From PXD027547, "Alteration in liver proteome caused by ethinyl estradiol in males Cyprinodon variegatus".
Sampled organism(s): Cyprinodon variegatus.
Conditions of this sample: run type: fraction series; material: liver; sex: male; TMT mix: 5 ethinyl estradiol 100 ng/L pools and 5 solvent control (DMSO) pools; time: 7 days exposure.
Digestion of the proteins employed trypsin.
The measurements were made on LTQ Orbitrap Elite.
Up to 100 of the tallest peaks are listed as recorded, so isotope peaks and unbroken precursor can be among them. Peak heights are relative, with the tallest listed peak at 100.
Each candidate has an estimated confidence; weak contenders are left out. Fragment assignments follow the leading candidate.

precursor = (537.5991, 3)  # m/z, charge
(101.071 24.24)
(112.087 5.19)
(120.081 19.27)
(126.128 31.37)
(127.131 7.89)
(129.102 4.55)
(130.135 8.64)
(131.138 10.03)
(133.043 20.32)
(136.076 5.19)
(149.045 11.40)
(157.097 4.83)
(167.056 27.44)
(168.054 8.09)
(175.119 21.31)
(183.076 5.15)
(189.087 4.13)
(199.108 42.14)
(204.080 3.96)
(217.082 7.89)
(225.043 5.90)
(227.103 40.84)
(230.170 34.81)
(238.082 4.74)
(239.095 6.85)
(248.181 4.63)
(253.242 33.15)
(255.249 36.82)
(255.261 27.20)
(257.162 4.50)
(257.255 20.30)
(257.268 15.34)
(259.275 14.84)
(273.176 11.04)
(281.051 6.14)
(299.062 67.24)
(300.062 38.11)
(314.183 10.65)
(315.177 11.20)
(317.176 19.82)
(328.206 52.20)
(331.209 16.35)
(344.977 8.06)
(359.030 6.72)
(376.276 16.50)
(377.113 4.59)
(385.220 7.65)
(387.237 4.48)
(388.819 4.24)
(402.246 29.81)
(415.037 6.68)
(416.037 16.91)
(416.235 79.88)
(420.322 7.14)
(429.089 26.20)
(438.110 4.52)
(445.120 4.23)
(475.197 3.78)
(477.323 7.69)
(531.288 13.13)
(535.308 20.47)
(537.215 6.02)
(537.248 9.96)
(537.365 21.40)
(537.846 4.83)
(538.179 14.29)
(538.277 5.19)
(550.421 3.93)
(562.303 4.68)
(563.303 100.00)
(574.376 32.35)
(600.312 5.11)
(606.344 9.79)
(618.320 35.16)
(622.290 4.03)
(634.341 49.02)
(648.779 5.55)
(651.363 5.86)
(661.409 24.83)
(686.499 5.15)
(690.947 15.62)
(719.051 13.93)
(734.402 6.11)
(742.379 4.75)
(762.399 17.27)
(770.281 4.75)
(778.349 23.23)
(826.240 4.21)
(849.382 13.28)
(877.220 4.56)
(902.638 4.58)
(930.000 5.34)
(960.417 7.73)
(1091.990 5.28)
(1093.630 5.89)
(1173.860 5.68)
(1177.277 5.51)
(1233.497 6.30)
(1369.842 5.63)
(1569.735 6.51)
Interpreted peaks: 101.07 [immonium Q], 112.09 [immonium R-NH3], 120.08 [immonium F], 126.13 [reporter], 127.13 [reporter], 130.14 [reporter], 131.14 [reporter], 133.04 [immonium C(cam)], 175.12 [y1+], 230.17 [tag ion], 257.16 [y2-NH3+], 314.18 [y3-NH3+], 331.21 [y3+], 377.11 [int C[+57.0215]SE], 385.22 [y4-NH3+], 402.25 [y4+], 416.24 [b2+], 531.29 [y5+], 535.31 [a3+], 563.30 [b3+], 600.31 [y6-H2O+], 606.34 [a4+], 618.32 [y6+], 634.34 [b4+], 734.40 [a5+], 762.40 [b5+], 778.35 [y7+], 849.38 [y8+], 960.42 [y9-NH3+]
Assignment: [+229.1629]-ADFAQAC[+57.0215]SEAGVR (confidence 99%)
PTMs: a TMT 6/10/11-plex tag on the N-terminus and carbamidomethylation on C7 | Monoisotopic mass: 1609.7721 Da | Intensity explained: 41% | Backbone bonds with an ion: 10 of 12